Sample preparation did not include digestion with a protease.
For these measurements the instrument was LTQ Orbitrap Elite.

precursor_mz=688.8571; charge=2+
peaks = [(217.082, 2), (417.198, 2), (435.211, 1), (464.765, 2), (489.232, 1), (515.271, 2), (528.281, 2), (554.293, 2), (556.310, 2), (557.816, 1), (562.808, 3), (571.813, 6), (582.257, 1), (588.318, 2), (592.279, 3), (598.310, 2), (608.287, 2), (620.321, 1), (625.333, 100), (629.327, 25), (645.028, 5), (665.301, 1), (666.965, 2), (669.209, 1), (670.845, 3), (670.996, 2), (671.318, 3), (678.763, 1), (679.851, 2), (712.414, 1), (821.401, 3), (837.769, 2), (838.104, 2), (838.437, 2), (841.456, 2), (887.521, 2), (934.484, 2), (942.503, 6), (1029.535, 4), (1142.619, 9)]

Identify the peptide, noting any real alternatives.
#1 SNLQIRETSLDT (confident)

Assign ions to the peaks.
435.211 = y4, 665.301 = y6, 821.401 = y7, 934.484 = y8, 588.318 = y10^2, 556.310 = b5, 712.414 = b6, 841.456 = b7, 942.503 = b8, 1029.535 = b9, 515.271 = b9^2, 1142.619 = b10, 571.813 = b10^2, 629.327 = b11^2, 217.082 = y2-H2O, 417.198 = y4-H2O, 562.808 = b10-H2O^2, 620.321 = b11-H2O^2, 679.851 = prec-H2O^2